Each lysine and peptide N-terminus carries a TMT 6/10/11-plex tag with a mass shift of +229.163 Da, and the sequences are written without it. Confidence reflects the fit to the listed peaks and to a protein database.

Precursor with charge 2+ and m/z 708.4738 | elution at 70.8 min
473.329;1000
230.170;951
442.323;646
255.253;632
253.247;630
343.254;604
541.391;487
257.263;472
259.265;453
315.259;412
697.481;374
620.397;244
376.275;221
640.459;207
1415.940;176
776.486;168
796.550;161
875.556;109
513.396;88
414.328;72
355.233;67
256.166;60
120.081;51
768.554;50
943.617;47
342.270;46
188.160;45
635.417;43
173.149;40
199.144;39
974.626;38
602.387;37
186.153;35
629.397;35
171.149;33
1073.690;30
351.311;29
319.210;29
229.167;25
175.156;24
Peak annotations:
376.275  y1
473.329  y2
620.397  y3
776.486  y5
875.556  y6
974.626  y7
1073.690  y8
343.254  b1
442.323  b2
541.391  b3
640.459  b4
697.481  b5
796.550  b6
943.617  b7
602.387  y3-H2O
315.259  a1
414.328  a2
513.396  a3
768.554  a6
1415.940  precursor
171.149  internal VV-CO
199.144  internal VV
256.166  internal VVG
355.233  internal VVVG
120.081  imm. F
230.170  cleaved tag
ID: IVVVGVFPK
Estimated probability: 0.99
Competing matches: nothing close
Mods: only the fixed ones; Monoisotopic mass: 1414.9318 Da; Precursor error: +0.9 ppm; Backbone bonds with an ion: 8 of 8; Neutral mass: 1414.933 Da; Stretches of unproven order: none

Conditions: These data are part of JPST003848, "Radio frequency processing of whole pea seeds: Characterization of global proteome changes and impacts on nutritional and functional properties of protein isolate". The material is from Lathyrus oleraceus subsp. oleraceus. The sample: material: seed protein isolate. The protease used was trypsin. Spectrometer: Q Exactive.